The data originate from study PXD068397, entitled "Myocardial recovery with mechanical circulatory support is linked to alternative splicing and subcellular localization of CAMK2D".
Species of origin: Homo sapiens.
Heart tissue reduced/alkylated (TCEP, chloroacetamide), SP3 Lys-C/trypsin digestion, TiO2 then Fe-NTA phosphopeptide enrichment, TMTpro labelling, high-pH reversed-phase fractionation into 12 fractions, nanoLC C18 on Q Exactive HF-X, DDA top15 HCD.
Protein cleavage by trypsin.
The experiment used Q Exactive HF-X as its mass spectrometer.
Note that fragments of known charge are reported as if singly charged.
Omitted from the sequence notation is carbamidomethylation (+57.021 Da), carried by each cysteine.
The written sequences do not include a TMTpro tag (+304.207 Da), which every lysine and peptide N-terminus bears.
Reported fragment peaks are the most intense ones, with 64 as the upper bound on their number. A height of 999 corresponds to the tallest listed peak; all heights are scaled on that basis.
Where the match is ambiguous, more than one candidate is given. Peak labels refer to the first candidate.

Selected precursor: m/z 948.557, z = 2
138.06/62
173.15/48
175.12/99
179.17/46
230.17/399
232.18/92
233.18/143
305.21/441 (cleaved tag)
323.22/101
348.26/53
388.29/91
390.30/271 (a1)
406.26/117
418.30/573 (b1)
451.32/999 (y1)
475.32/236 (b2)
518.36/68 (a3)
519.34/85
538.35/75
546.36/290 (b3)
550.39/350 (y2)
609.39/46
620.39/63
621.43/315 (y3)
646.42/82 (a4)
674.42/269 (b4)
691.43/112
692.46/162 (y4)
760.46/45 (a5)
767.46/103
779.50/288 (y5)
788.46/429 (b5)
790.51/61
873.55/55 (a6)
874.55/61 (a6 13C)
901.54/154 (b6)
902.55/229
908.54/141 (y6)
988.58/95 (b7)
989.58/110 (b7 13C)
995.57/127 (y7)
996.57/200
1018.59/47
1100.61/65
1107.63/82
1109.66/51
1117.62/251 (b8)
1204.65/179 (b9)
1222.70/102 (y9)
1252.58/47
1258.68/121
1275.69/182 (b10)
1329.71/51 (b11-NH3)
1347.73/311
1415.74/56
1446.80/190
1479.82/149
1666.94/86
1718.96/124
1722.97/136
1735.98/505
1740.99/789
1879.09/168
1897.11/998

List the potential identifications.
1. LGAQNLSESAAVK, 99%

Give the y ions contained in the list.
y1, y2, y3, y4, y5, y6, y7 and y9.